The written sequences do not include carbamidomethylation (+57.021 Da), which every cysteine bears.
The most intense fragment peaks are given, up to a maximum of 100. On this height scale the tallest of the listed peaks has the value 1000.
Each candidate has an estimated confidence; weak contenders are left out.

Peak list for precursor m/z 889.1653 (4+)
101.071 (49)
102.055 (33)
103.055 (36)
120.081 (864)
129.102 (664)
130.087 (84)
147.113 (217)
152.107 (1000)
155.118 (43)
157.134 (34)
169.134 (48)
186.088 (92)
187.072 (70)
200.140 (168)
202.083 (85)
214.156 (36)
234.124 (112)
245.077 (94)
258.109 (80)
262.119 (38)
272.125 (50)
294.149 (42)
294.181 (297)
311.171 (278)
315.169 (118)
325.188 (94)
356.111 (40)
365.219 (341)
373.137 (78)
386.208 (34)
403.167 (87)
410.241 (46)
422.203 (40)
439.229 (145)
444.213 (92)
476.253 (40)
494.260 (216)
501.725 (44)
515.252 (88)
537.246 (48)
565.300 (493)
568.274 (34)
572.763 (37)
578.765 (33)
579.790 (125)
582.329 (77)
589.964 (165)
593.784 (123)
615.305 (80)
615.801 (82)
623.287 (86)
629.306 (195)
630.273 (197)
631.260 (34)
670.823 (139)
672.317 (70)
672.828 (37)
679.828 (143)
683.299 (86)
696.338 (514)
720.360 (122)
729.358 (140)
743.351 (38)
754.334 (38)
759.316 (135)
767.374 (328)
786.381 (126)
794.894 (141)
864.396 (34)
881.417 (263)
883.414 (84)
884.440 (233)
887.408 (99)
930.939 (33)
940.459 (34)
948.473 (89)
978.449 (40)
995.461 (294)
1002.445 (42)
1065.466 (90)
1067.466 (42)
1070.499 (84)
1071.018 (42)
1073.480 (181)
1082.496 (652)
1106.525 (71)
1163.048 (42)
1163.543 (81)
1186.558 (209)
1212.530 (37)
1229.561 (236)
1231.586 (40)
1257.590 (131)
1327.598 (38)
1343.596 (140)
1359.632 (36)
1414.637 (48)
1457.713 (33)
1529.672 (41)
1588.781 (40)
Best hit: AKDEADEKDAIATVNK(cr)QEDANFSNNAMAEAFK, 0.99
Modified residues: crotonylation on K16 | Theoretical neutral mass: 3552.6315 Da | Mass error: +0.2 ppm | Bonds covered: 30 of 31 | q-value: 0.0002
Fragment ions:
ion	m/z
y1	147.113
y2	294.181
y3	365.219
y4	494.260
y5	565.300
y6	696.338
y7	767.374
y8	881.417
y9	995.461
y10	1082.496
y11	1229.561
y12	1343.596
y13	1414.637
y14	1529.672
b2	200.140
b3	315.169
b4	444.213
b5	515.252
b6	630.273
b7	759.316
b8	887.408
b9	1002.445
b9++	501.725
b10	1073.480
b10++	537.246
b11	1186.558
b11++	593.784
b12	1257.590
b12++	629.306
b13++	679.828
b14	1457.713
b14++	729.358
b15++	786.381
b16++	884.440
b16+++	589.964
b17++	948.473
b19++	1070.499
b21++	1163.048
y1-H2O	129.102
y1-NH3	130.087
y4-H2O	476.253
y8-NH3	864.396
y9-NH3	978.449
y10-NH3	1065.466
y11-NH3	1212.530
b13-H2O++	670.823
b14-H2O++	720.360
internal AN	186.088
internal AD	187.072
internal SN	202.083
internal NF-CO	234.124
internal DE	245.077
internal QE	258.109
internal NF	262.119
internal AEA	272.125
internal NK(cr)	311.171
internal K(cr)Q	325.188
internal QED	373.137
internal AMAE	403.167
internal VNK(cr)	410.241
internal NK(cr)Q	439.229
internal NK(cr)QE	568.274
immonium Q	101.071
immonium E	102.055
immonium F	120.081
b21++ isotope	1163.543

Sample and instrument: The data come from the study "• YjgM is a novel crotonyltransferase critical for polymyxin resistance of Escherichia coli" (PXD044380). Species of origin: Escherichia coli. Sample conditions: material: whole-cell protein; genotype: wild type; extract: crotonyl-lysine peptide enrichment. The proteins had been digested by trypsin. For these measurements the instrument was Q Exactive and fragmentation was done by HCD.